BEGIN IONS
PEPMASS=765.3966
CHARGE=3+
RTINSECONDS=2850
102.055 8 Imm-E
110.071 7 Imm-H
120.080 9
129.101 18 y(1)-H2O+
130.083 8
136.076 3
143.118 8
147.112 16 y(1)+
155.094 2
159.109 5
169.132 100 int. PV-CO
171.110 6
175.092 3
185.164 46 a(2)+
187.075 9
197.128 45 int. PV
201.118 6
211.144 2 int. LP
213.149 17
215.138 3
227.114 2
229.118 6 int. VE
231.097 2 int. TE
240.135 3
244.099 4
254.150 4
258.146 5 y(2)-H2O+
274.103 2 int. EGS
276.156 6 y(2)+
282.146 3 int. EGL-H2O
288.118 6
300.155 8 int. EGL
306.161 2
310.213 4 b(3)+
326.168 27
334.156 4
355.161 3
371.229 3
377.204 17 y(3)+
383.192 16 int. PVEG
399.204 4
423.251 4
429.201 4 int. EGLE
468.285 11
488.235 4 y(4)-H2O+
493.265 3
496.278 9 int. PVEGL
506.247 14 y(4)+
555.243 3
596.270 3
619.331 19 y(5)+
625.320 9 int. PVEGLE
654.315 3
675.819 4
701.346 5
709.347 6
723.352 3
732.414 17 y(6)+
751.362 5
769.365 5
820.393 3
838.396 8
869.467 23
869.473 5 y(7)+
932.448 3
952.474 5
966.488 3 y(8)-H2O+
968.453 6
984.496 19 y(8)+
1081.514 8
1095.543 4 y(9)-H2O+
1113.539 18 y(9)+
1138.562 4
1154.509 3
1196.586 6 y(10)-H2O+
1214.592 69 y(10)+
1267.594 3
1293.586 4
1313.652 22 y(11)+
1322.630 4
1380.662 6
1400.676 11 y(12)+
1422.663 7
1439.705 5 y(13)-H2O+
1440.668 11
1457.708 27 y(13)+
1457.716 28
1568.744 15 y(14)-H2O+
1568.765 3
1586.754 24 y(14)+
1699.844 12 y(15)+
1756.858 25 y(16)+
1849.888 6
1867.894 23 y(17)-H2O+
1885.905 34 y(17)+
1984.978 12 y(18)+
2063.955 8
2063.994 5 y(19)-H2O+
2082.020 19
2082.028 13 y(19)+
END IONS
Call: VLPVEGLEGSVTEDHLLETEK - 0.99
Error: -0.4 ppm | Neutral mass: 2293.168 Da | Order not shown by the fragments: V1-L2

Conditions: Enzymatic digestion was performed using trypsin.